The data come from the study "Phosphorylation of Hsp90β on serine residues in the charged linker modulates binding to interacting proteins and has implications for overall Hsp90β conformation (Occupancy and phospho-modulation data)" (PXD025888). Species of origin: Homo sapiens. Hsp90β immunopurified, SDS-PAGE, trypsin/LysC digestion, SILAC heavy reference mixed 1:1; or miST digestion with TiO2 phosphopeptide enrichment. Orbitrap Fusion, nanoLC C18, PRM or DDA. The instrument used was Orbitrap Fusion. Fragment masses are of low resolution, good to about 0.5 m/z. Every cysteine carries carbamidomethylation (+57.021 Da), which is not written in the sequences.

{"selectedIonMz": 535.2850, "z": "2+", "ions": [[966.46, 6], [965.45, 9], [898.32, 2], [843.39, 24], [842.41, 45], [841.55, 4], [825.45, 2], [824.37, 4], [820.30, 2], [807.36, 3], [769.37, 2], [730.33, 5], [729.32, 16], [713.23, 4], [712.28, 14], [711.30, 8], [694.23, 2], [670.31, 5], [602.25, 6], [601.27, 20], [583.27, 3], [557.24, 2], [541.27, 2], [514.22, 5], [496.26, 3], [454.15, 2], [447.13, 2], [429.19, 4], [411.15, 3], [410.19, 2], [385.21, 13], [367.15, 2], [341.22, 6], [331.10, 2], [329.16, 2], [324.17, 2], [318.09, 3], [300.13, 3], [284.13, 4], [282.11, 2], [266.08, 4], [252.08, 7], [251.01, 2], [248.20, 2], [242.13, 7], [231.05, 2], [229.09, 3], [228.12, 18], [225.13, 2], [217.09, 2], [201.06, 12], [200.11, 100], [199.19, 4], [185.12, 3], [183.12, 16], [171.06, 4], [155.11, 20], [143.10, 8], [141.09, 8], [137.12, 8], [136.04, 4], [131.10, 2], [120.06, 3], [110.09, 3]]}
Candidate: NILQSETEK[Label:13C(6)15N(2)] (prob. 0.99)
Formula: C38[13C]6H76N10[15N]2O18
Calculated monoisotopic mass: 1068.5543 Da
Precursor error: +1.1 ppm
Share of listed intensity explained: 68%
Protein match: Disks large-associated protein 5 (DLGAP5, Q15398)
Residues: 435-443
Matched peaks:
137.12 → y1-H2O
155.11 → y1
200.11 → a2
228.12 → b2
266.08 → y2-H2O
284.13 → y2
324.17 → b3-NH3
341.22 → b3
367.15 → y3-H2O
385.21 → y3
496.26 → y4-H2O
514.22 → y4
583.27 → y5-H2O
601.27 → y5
602.25 → y5 isotope
711.30 → y6-H2O
712.28 → y6-NH3
713.23 → y6-NH3 isotope
729.32 → y6
730.33 → y6 isotope
769.37 → b7-NH3
824.37 → y7-H2O
842.41 → y7
843.39 → y7 isotope
898.32 → b8-NH3